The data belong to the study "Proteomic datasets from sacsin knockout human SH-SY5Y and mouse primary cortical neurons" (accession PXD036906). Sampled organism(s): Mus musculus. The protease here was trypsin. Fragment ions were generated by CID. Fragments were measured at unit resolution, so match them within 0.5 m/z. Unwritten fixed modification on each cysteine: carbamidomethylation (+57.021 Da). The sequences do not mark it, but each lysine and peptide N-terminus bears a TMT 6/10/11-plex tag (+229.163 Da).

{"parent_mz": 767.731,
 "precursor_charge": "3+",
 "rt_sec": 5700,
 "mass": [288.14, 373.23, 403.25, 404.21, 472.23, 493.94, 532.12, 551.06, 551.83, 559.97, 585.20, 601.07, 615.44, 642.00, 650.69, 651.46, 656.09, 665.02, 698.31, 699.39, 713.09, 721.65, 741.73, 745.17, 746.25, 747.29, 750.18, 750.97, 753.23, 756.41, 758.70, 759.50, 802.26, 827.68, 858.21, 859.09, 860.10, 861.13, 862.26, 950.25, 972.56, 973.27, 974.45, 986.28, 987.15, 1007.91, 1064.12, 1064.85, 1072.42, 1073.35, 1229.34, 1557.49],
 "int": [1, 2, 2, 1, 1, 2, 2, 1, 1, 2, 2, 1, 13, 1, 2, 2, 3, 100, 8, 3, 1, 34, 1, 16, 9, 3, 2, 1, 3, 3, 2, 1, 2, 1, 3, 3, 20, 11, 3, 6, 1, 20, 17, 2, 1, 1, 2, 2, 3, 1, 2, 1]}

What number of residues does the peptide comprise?
Length: 17 residues.

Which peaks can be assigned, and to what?
745.17	y(6)
373.23	y(6)++
860.10	y(7)
973.27	y(8)
1072.42	y(9)
585.20	b(3)
698.31	b(4)
858.21	b(5)
615.44	b(8)++
665.02	b(9)++
721.65	b(10)++
950.25	b(14)++
699.39	b(4) isotope
746.25	y(6) isotope
861.13	y(7) isotope
1073.35	y(9) isotope

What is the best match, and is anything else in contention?
IELLCQDQVLDPNMDLR
Assignment confidence: 99%

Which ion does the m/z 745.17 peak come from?
The peak at m/z 745.17 comes from y(6), that is, the last 6 residues (PNMDLR), charge 1+.

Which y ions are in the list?
y6, y7, y8 and y9.

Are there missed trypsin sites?
None were missed.

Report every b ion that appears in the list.
b3, b4, b5, b8, b9, b10 and b14.